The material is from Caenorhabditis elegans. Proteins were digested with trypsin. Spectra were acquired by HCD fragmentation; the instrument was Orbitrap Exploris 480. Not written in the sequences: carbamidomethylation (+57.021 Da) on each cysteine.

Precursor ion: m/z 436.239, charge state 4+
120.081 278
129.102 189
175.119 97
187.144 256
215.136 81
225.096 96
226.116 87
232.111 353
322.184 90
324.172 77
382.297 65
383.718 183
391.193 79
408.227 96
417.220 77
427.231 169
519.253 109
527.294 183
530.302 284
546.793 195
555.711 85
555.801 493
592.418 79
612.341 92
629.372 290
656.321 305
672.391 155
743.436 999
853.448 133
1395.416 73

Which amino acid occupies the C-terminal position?
Arginine [R].

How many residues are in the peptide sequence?
15 amino acid residues.

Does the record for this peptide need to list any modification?
No modifications to list.

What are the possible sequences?
DKFQLGSLSHVLNQR [almost certain, 99%]

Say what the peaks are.
120.081 is F immonium | 175.119 is y1 | 225.096 is internal SH | 226.116 is b2-H2O | 383.718 is y6^2 | 391.193 is b3 | 417.220 is y3 | 427.231 is y7^2 | 519.253 is b4 | 527.294 is y9^2 | 530.302 is y4 | 546.793 is y10-H2O^2 | 555.801 is y10^2 | 612.341 is y11^2 | 629.372 is y5 | 853.448 is y7

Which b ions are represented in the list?
b3 and b4.

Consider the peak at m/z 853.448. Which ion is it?
The identity of the m/z 853.448 peak is y7: the last 7 residues (SHVLNQR), charge 1+.